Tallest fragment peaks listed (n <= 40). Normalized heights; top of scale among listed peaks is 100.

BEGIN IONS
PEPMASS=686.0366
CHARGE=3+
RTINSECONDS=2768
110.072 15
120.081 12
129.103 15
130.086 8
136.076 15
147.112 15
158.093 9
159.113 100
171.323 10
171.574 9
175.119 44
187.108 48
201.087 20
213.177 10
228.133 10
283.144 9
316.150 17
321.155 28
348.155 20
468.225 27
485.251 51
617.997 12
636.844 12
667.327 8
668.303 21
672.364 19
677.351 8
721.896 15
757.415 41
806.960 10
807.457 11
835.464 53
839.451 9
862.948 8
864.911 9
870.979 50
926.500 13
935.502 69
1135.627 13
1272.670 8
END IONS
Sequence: SVEAGVAVAHGTYGNRQVLK, 0.99
Modified residues: none
Monoisotopic mass: 2055.0861 Da
Matched intensity: 66%
Cleavages seen: 10 of 19
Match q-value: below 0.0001
Protein match: D-aminoacyl-tRNA deacylase 2 (Dtd2, Q8BHA3)
Protein's organism: Mus musculus
Order not fixed by the main ion series: S1-V2, G11-L19
Marked peaks: 110.07 [imm(H)], 129.10 [y1-H2O], 130.09 [y1-NH3], 136.08 [imm(Y)], 147.11 [y1], 159.11 [a2], 187.11 [b2], 201.09 [int. EA], 228.13 [int. QV], 316.15 [b3], 636.84 [y11++], 672.36 [y12++], 721.90 [y13++], 757.42 [y14++], 806.96 [y15++], 807.46 [y15++ iso1], 835.46 [y16++], 870.98 [y17++], 926.50 [y18-H2O++], 935.50 [y18++], 1135.63 [y10], 1272.67 [y11]

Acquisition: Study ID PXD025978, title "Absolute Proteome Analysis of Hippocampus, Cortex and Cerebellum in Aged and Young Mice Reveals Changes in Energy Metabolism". Sample from Mus musculus. Recorded for this sample: strain: C57BL/10J; extract: SDS lysate, MED FASP LysC and trypsin digest. Enzyme: trypsin. Spectra were recorded on Q Exactive HF using HCD fragmentation.